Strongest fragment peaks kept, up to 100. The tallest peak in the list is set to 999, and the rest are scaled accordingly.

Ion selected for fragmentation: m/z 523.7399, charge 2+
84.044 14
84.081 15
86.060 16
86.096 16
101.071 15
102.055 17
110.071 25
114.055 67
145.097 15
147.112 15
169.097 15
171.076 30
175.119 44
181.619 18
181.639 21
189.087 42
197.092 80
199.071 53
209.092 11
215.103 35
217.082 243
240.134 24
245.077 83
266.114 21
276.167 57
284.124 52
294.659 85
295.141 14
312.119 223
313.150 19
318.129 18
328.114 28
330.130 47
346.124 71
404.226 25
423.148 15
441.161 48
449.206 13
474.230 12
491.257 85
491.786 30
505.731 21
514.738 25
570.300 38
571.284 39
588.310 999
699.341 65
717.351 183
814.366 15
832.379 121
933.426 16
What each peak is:
175.119,y1
276.167,y2
404.226,y3
491.257,y4
588.310,y5
294.659,y5++
717.351,y6
832.379,y7
933.426,y8
114.055,b1
215.103,b2
330.130,b3
474.230,y4-NH3
570.300,y5-H2O
571.284,y5-NH3
699.341,y6-H2O
814.366,y7-H2O
197.092,b2-H2O
312.119,b3-H2O
441.161,b4-H2O
86.060,a1
514.738,p-H2O++
189.087,int. TD-CO
199.071,int. TD-H2O
217.082,int. TD
245.077,int. DE
295.141,int. PSQ-H2O
313.150,int. PSQ
328.114,int. TDE-H2O
346.124,int. TDE
84.044,Imm-E-H2O
101.071,Imm-Q
102.055,Imm-E
First choice: (ac)-ATDEPSQTR 0.99
Modifications: acetylation on the N-terminus
Error: -2.3 ppm
Intensity explained: 89%
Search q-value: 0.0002
Protein's organism: Arabidopsis thaliana
Precursor neutral mass: 1045.465 Da
Residues the ladder does not order: none

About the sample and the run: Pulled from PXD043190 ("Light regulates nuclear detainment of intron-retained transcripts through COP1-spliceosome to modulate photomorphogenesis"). The sample originates from Arabidopsis thaliana. Conditions of this sample: genotype: DCS3 overexpression (HA tag); treatment: immunoprecipitation bait DCS3 (HA tag). Proteins were subjected to digestion with trypsin. Acquired on Orbitrap Fusion with HCD.